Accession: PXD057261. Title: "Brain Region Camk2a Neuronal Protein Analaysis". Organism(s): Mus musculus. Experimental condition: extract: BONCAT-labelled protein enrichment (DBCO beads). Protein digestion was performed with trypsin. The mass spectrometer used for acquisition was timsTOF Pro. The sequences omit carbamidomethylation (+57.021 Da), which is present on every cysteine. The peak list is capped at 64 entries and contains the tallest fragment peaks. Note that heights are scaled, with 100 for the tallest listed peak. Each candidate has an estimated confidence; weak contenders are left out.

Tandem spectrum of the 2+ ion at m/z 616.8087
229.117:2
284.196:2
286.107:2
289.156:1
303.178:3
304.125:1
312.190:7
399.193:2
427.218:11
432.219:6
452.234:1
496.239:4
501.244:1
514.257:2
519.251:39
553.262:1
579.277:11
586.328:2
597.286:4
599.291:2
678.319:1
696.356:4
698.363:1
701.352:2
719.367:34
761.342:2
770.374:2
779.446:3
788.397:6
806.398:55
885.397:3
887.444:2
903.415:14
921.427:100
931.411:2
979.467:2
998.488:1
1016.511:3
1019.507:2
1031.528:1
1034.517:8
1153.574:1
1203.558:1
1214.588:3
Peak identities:
  303.18 y2
  432.22 y3
  519.25 y4
  719.37 y6
  806.40 y7
  921.43 y8
  1034.52 y9
  312.19 b3
  427.22 b4
  501.24 y4-18
  701.35 y6-18
  903.42 y8-18
  496.24 b5-18
  597.29 b6-18
  696.36 b7-18
  284.20 a3
  229.12 internal-ID
Possible identities: {"(+27.99)-GIIDSTVSEQR": "probable"}
Theoretical neutral mass: 1231.6044 Da
Matched intensity: 83%
Cleavages seen: 7 of 10
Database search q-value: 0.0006
Neutral mass: 1231.603 Da